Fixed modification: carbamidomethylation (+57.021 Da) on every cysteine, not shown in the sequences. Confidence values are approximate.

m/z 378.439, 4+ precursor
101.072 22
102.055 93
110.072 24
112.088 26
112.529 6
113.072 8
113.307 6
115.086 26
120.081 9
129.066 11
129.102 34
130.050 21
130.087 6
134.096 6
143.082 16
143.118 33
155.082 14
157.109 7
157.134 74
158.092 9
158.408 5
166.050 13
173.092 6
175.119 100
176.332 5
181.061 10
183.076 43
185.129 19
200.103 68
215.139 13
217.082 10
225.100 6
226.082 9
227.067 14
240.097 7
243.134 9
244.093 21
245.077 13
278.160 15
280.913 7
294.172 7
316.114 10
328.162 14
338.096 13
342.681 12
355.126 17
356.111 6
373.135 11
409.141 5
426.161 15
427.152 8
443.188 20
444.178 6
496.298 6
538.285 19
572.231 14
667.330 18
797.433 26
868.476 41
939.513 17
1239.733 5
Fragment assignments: 175.12 (y1), 102.06 (Imm-E), 200.10 (b2), 183.08 (b2-NH3), 868.48 (y7), 797.43 (y6), 112.09 (Imm-R-NH3), 110.07 (Imm-H), 101.07 (Imm-Q), 443.19 (b4), 538.29 (y4-NH3), 667.33 (y5-NH3), 355.13 (int. QDE-H2O), 939.51 (y8), 278.16 (y4++), 426.16 (b4-NH3), 328.16 (b3), 572.23 (b5), 342.68 (y5++), 373.14 (int. QDE), 316.11 (int. DEA), 158.09 (y1-NH3), 157.11 (y1-H2O)
Potential peptides: {"AQQDEAALESHRR": "99%"}
Modifications: none
Formula: C60H99N23O23
Intensity explained: 56%
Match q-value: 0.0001
Organism: Cupriavidus necator
Measured neutral mass: 1509.727 Da

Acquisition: Biological source: Cupriavidus necator H16. Sample details: strain: Re2058/pCB113 (derived from H16); material: promoter pull-down eluate from crude protein extract; medium: mineral salts medium with canola oil and urea; treatment: promoter DNA pull-down. enzyme=trypsin. The mass spectrometer was Q Exactive HF. Note that fragments of known charge are reported as if singly charged.